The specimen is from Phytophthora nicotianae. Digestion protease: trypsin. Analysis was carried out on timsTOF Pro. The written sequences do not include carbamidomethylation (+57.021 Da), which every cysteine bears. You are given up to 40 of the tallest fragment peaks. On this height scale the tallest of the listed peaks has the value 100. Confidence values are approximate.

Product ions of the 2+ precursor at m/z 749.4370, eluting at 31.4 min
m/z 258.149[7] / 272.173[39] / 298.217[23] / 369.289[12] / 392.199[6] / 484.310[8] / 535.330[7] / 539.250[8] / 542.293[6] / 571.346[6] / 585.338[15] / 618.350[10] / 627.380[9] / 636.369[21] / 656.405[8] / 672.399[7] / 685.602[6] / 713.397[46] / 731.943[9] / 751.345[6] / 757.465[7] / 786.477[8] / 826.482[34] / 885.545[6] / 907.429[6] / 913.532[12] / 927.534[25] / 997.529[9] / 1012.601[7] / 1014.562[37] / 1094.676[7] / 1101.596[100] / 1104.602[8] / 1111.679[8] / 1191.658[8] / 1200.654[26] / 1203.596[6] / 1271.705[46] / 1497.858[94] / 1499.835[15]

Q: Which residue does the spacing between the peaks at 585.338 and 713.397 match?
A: The difference is 128.059, which corresponds to glutamine (Q), residue mass 128.059.

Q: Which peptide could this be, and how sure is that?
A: LLAVSSTIQVVDPR
Certainty: 0.99

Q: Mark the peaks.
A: 1101.596 (y10), 713.397 (y6), 1271.705 (y12), 272.173 (y2), 1014.562 (y9), 826.482 (y7), 1200.654 (y11), 927.534 (y8), 298.217 (b3), 585.338 (y5), 913.532 (b9), 997.529 (y9-17), 484.310 (b5), 1111.679 (b11), 672.399 (b7), 1012.601 (b10), 885.545 (a9), 571.346 (b6), 542.293 (y10-18^2)

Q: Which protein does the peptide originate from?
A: Reticulon-4-interacting protein 1 (AM587_10013034, W2K775), residues 121 to 134.

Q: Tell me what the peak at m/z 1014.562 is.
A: The identity of the m/z 1014.562 peak is y9: the last 9 residues (STIQVVDPR), charge 1+.

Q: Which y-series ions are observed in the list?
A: y2, y5, y6, y7, y8, y9, y10, y11 and y12.